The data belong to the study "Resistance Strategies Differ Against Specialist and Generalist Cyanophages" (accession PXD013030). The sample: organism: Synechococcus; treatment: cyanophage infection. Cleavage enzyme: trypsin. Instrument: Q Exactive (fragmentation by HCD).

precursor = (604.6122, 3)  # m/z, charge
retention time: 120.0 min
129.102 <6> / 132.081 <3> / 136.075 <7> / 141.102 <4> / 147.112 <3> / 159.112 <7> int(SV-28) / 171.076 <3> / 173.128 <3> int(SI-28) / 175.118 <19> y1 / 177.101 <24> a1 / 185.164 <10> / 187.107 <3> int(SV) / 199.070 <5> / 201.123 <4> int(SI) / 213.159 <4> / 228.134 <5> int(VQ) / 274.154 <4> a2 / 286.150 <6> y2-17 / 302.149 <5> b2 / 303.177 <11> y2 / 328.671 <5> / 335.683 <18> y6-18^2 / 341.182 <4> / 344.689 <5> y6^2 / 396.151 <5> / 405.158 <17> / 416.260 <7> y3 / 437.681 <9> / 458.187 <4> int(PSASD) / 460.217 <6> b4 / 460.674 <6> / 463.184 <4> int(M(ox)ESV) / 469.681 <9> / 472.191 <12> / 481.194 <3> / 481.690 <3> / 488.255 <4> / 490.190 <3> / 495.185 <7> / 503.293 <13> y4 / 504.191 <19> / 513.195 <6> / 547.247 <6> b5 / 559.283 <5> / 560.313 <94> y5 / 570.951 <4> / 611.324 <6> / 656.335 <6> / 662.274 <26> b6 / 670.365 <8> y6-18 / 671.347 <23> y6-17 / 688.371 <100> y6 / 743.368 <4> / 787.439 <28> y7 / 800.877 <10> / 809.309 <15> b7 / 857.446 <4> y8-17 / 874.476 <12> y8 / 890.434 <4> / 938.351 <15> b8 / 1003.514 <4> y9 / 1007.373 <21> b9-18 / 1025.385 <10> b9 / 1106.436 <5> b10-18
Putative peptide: (cam)-FPSASDM(ox)ESVQGSIQR
Certainty: 0.55
Observed mass: 1810.815 Da